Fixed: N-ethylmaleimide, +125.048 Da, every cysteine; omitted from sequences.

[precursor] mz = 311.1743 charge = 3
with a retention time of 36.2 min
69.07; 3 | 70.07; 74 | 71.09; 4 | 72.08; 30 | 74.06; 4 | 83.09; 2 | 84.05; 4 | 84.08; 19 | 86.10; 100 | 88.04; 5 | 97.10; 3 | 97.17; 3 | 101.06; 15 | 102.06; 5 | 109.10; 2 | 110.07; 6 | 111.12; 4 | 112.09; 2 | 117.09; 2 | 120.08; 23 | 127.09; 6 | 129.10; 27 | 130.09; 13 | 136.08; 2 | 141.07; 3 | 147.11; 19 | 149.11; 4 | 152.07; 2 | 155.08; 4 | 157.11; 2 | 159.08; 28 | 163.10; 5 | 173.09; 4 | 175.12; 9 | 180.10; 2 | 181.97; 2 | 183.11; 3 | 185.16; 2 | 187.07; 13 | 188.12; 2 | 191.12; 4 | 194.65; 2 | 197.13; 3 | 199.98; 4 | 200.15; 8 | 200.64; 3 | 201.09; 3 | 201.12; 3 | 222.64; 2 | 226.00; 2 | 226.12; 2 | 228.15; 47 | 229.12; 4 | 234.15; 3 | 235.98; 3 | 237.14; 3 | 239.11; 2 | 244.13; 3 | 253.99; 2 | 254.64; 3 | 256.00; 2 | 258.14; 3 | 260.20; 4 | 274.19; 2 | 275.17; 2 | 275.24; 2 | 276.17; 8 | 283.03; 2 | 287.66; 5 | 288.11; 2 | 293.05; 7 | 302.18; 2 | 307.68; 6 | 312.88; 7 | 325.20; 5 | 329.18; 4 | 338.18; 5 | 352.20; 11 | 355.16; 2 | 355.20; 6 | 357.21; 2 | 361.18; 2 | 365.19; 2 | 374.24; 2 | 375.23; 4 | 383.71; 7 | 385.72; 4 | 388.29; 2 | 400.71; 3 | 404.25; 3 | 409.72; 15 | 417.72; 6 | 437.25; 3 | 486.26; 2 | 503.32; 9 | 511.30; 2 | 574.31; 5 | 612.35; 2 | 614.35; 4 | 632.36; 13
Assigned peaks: y1 +K 147.11; y1++ 74.06; y2 +I 260.20; y3 +K 388.29; y3++ 194.65; y4 +D 503.32; y5 +E 632.36; y6++ +A 352.20; y7++ +D 409.72; b2 +LD 229.12; y1-H2O 129.10; y1-NH3 130.09; y5-H2O 614.35; y5-H2O++ 307.68; y7-H2O++ 400.71; a2 201.12; DKI internal 357.21; EDKI internal 486.26; Imm-E-H2O 84.05; Imm-K-NH3 84.08; Imm-L/I 86.10; Imm-D 88.04; Imm-E 102.06
Suggested sequence: LDAEDKIK
Conf.: 99%
Elemental formula: C40H70N10O15; Error: -1.2 ppm

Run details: Biological source: Drosophila melanogaster. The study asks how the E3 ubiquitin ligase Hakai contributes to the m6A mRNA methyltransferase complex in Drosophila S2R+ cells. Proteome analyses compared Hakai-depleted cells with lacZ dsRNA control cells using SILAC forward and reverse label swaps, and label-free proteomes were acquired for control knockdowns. Sample conditions: strain: S2R+; material: cells; genotype: control knockdown (lacZ dsRNA). The digest was prepared with trypsin. Spectra from Q Exactive Plus, fragmentation method HCD.